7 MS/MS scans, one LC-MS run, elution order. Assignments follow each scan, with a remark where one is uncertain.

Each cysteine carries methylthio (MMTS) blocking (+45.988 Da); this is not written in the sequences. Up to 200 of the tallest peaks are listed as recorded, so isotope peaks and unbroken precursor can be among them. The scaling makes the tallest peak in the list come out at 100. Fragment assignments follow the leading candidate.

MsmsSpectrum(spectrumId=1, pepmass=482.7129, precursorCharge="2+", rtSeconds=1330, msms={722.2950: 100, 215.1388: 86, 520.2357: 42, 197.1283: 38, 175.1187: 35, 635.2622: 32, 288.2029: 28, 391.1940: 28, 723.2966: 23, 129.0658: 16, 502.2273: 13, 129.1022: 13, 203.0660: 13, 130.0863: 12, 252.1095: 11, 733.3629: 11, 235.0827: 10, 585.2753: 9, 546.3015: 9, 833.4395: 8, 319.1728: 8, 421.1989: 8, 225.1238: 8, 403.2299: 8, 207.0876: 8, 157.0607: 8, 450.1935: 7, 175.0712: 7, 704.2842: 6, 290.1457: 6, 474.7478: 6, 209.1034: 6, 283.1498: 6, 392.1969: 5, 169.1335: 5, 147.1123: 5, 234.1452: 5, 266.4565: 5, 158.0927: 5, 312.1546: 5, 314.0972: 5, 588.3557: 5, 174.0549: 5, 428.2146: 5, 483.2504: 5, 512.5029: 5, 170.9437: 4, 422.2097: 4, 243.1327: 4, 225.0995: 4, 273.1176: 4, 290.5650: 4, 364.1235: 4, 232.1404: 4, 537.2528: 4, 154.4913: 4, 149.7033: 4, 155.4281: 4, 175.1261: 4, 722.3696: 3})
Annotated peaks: y1-NH3 (158.09) | int. SD-CO (175.07) | y1 (175.12) | int. SD (203.07) | a2 (215.14) | b2-H2O (225.12) | b2 (243.13) | y4-NH3++ (252.11) | y2-NH3 (273.12) | y2 (290.15) | b3-H2O (312.15) | y3 (391.19) | y3 isotope (392.20) | y4-H2O (502.23) | y4 (520.24) | y5 (635.26) | y6-H2O (704.28) | y6 (722.30) | y6 isotope (723.30)
Sequence: EISDETDR (near certain)

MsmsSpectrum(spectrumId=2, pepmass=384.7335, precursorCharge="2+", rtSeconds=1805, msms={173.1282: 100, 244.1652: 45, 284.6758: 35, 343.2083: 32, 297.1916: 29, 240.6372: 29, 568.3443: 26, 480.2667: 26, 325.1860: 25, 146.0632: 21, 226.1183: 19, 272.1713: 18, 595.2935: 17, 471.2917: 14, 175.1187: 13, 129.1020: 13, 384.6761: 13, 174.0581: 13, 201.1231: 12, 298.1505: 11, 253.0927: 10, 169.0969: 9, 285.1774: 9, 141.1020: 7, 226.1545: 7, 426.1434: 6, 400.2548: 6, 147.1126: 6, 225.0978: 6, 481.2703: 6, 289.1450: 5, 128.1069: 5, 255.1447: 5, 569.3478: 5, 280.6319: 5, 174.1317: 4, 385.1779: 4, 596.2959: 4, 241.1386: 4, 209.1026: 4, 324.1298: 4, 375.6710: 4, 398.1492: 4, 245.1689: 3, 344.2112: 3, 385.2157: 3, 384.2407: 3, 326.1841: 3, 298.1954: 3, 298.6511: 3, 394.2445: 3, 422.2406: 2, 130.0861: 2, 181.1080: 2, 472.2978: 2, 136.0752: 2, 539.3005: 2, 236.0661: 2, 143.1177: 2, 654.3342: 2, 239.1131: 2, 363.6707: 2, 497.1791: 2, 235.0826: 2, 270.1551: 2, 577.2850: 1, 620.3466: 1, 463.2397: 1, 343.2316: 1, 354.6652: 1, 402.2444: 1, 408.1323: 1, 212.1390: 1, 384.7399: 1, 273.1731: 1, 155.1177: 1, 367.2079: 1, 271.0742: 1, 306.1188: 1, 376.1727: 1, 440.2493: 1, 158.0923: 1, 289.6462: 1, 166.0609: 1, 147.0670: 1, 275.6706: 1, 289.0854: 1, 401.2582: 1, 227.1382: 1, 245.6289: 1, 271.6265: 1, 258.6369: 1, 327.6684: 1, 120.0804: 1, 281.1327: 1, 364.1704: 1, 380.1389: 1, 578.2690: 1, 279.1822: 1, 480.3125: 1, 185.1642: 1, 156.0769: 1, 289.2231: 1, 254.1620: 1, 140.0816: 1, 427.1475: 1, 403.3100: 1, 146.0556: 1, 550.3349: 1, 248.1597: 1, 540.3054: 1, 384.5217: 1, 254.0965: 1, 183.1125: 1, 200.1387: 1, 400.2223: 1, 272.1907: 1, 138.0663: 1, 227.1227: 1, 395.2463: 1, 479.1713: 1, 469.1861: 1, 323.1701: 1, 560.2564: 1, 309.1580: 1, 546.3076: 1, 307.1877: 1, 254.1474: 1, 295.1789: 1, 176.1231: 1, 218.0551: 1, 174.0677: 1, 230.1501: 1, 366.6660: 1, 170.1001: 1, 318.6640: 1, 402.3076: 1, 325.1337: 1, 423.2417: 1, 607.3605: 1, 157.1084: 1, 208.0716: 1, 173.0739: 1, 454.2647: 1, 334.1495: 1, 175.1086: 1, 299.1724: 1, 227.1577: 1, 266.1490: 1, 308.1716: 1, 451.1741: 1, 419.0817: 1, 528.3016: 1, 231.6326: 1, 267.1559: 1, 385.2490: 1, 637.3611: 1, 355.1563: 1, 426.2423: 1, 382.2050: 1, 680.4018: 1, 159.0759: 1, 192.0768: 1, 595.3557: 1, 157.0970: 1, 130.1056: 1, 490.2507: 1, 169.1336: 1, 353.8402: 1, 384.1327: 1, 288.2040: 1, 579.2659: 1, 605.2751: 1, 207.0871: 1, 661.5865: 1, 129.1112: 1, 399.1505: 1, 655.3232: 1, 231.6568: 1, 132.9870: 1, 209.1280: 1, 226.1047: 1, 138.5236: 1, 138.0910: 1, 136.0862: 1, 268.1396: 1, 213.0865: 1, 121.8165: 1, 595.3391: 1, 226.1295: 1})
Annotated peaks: y1-H2O (129.10) | y1-NH3 (130.09) | y1-H2O isotope (130.11) | y1 (147.11) | a2 (173.13) | a2 isotope (174.13) | b2-H2O (183.11) | b2 (201.12) | int. PAG (226.12) | y2-H2O (226.15) | int. PAG isotope (227.12) | y2-NH3 (227.14) | y2-H2O isotope (227.16) | y2 (244.17) | y2 isotope (245.17) | int. GVP (254.15) | y6++ (284.68) | y6++ isotope (285.18) | int. VPAG (325.19) | y3 (343.23) | y4 (400.25) | y4 isotope (401.26) | int. PAGVP (422.24) | int. PAGVP isotope (423.24) | y5-NH3 (454.26) | y5 (471.29) | y5 isotope (472.30) | y6 (568.34) | y6 isotope (569.35)
Sequence: TVPAGVPK (very likely)

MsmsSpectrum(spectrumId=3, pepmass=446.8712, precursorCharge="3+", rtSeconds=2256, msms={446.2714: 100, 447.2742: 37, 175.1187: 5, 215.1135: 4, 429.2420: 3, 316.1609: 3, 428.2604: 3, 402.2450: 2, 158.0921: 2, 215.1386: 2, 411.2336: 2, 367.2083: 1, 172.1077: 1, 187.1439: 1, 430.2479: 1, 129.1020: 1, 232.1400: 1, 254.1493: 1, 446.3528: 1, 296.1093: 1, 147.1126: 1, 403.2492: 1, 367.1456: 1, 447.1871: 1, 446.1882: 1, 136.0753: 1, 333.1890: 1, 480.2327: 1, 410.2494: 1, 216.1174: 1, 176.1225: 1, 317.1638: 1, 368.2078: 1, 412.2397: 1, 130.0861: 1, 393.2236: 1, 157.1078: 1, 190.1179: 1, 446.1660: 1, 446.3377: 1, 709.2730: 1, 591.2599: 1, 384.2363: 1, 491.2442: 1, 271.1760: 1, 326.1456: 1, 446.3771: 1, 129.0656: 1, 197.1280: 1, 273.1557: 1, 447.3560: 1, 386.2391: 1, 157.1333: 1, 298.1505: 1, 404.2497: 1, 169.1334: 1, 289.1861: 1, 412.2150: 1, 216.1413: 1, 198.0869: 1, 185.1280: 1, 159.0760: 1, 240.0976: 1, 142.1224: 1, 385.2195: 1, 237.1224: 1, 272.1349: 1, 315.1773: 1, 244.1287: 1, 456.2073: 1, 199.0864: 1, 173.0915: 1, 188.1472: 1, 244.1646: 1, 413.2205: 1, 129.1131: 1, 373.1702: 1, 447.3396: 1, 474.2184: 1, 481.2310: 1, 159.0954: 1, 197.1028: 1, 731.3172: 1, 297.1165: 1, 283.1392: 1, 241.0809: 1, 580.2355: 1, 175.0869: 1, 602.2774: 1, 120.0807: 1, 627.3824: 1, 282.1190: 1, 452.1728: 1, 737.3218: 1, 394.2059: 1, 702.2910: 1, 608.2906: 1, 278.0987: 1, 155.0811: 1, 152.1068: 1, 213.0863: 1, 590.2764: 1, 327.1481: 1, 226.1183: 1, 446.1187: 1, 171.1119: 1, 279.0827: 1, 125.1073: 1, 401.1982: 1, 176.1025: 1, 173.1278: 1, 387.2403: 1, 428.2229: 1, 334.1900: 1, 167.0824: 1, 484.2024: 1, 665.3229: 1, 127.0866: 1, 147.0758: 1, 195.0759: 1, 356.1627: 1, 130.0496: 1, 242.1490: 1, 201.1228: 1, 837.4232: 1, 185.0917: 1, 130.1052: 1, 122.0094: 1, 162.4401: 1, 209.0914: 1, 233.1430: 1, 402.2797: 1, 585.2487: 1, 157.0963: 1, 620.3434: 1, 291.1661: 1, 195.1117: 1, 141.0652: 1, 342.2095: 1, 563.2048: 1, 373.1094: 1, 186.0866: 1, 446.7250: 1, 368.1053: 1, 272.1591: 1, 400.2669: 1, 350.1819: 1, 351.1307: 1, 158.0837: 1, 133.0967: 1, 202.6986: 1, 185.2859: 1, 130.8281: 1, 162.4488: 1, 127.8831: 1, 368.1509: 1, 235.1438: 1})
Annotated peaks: y1-H2O (129.10) | y1-NH3 (130.09) | y1 (147.11) | b2-H2O (226.12) | b2 (244.13) | y2-H2O (278.10) | y2-NH3 (279.08) | y2 (296.11) | y3 (367.15) | y3 isotope (368.15) | b3 (373.17) | b4-H2O (456.21) | b4 (474.22) | y4 (480.23) | b5-NH3 (585.25) | y5-NH3 (591.26) | b5 (602.28) | y5 (608.29) | b6 (731.32)
Sequence: DKETQEQLACK (very likely)

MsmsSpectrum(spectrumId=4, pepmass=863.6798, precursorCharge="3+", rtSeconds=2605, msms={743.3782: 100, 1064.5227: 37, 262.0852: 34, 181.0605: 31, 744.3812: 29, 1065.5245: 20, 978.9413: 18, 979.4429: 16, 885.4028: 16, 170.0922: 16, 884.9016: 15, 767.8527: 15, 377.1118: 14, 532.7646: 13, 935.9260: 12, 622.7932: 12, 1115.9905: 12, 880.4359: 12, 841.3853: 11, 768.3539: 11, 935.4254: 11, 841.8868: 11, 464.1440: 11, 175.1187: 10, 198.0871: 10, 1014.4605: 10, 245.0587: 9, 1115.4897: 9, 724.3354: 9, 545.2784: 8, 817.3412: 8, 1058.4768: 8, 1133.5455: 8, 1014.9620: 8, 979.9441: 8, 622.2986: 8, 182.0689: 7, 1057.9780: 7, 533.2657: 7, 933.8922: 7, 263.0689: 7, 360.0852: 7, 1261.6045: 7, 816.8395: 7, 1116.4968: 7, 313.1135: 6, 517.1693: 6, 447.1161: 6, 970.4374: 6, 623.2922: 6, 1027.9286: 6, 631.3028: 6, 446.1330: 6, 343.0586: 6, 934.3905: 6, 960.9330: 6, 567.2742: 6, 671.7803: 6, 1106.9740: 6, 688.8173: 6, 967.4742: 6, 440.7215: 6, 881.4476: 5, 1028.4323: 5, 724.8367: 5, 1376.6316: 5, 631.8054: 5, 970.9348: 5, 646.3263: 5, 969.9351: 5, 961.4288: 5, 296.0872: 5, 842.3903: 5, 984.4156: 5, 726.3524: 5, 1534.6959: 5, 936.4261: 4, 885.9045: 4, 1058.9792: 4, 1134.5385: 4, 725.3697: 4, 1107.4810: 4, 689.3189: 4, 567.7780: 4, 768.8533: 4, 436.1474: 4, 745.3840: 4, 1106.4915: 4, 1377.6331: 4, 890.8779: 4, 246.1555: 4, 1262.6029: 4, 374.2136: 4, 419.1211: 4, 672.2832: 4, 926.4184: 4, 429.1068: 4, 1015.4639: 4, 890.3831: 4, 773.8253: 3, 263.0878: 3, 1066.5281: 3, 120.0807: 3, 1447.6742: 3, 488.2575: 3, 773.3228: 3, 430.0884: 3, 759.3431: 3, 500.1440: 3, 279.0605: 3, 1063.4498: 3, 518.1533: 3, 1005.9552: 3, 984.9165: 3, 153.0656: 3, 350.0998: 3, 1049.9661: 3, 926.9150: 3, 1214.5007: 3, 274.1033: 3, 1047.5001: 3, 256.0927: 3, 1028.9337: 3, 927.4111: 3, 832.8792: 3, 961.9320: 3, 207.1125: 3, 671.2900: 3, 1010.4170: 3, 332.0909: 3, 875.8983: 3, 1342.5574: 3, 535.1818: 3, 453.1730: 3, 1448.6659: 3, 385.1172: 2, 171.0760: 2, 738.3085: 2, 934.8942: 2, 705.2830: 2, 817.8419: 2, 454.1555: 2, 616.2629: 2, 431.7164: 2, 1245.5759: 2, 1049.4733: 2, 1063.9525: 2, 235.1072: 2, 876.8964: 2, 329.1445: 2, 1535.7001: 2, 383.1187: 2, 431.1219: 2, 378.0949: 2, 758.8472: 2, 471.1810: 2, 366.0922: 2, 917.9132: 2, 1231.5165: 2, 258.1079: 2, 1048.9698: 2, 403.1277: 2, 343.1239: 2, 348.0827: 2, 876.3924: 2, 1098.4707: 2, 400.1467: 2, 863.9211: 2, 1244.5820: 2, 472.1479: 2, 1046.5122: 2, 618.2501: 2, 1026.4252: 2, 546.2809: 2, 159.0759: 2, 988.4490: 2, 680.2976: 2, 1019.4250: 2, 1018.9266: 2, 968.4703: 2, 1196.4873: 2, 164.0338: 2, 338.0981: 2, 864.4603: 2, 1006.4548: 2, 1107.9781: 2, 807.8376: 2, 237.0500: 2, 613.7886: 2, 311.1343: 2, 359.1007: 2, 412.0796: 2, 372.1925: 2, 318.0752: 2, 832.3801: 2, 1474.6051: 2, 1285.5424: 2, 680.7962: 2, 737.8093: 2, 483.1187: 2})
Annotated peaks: none made
Sequence: no confident match

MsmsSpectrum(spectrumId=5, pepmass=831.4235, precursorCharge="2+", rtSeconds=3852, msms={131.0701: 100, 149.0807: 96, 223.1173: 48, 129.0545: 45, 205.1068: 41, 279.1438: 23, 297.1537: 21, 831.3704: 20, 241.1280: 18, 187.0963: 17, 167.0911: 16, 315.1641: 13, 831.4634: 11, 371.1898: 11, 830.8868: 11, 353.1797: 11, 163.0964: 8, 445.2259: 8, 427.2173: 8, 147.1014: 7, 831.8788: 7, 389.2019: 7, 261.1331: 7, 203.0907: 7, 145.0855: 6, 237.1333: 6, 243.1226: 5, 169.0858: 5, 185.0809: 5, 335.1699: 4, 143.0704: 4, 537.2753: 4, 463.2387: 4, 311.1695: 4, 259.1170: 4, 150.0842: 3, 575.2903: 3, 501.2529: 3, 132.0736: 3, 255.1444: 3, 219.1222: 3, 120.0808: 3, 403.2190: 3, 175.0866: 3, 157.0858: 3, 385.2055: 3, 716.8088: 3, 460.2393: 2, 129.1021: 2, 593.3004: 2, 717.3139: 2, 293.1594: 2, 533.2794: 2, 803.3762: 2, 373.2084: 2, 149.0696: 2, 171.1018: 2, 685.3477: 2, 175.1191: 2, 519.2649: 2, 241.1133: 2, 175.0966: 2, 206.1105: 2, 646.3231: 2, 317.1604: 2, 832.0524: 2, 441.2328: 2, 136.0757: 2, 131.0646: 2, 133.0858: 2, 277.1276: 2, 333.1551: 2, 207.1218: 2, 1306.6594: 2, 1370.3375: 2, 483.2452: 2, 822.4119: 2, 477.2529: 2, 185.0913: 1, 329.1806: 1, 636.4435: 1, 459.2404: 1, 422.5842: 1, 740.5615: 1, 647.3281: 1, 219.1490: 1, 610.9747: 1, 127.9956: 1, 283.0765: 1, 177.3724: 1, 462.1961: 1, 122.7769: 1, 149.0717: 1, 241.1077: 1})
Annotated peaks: none made
Sequence: unidentified

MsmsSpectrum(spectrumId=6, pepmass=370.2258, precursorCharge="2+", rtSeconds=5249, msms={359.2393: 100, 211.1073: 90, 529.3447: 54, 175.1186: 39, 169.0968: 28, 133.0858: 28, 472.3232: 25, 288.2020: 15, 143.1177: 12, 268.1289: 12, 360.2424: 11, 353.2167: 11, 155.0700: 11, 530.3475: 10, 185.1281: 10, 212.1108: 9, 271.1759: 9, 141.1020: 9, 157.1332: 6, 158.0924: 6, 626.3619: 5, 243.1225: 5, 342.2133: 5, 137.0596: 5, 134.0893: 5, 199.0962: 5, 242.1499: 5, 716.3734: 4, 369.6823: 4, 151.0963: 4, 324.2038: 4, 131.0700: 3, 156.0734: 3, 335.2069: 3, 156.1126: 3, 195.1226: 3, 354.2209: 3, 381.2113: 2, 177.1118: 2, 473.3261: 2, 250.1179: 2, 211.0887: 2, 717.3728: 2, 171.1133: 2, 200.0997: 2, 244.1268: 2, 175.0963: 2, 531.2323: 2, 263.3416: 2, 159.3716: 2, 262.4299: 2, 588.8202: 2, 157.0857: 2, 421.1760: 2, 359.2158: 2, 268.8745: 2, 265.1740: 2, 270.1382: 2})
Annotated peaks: int. VA-CO (143.12) | int. AL-CO (157.13) | y1-NH3 (158.09) | int. VA (171.11) | y1 (175.12) | int. AL (185.13) | b2 (211.11) | b2 isotope (212.11) | int. AVA (242.15) | y5++ (265.17) | y2-NH3 (271.18) | y2 (288.20) | y3-NH3 (342.21) | a4 (353.22) | a4 isotope (354.22) | y3 (359.24) | y3 isotope (360.24) | b4 (381.21) | y5 (529.34) | y5 isotope (530.35)
Sequence: [Gln->pyro-Glu]-QVAVALR (toss-up)

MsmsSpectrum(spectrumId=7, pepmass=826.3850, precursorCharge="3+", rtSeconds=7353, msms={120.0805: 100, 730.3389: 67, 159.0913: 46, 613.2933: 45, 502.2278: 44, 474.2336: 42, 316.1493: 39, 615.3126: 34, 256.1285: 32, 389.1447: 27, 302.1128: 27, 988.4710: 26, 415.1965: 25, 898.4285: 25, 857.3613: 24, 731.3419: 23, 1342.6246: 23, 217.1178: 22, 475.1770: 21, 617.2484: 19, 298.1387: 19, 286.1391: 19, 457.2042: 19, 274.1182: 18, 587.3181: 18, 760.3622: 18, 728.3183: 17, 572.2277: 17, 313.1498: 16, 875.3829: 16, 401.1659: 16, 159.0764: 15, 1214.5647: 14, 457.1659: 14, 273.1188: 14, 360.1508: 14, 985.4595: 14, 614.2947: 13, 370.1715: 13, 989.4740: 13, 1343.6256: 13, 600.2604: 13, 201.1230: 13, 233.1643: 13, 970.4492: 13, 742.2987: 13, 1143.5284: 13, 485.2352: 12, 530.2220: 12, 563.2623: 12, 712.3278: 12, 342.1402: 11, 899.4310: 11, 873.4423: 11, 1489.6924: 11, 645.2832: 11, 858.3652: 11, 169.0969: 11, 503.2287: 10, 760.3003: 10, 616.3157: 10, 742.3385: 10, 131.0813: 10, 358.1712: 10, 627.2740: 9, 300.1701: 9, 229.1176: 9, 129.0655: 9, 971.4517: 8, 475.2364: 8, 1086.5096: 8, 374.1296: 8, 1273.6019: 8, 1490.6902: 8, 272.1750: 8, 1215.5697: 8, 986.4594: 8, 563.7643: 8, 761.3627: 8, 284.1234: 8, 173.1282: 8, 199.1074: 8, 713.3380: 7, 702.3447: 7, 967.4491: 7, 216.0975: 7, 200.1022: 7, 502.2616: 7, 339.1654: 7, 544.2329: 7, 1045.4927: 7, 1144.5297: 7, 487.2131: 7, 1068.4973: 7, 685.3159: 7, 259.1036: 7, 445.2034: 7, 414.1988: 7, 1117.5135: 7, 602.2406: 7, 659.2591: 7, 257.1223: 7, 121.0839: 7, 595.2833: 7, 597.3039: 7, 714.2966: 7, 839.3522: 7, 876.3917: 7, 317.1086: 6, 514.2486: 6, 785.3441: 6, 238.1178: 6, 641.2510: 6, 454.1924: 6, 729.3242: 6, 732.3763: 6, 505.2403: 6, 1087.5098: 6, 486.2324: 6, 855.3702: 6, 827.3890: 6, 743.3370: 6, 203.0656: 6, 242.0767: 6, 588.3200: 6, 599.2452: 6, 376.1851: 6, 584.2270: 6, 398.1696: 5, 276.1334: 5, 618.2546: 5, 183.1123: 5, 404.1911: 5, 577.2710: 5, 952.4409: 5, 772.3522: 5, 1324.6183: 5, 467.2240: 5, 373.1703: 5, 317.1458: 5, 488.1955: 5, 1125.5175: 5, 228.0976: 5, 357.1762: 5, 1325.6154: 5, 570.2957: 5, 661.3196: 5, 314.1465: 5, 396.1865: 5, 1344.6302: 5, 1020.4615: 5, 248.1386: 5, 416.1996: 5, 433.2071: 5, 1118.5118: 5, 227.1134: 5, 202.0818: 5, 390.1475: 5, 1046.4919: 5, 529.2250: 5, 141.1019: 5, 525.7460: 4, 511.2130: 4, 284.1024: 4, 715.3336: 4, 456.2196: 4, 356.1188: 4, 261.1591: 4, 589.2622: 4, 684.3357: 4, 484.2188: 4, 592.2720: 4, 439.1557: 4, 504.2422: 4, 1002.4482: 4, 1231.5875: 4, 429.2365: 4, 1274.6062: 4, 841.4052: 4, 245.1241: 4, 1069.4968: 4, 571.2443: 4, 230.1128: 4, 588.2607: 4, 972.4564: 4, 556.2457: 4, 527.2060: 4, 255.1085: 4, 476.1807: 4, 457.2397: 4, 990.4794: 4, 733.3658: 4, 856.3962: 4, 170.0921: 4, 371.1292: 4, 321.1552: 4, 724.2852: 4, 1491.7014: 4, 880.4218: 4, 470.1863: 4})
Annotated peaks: none made
Sequence: not identified

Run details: The biological source of the sample is Marchantia polymorpha. Proteins were digested with trypsin. Instrument: Orbitrap Exploris 480, HCD.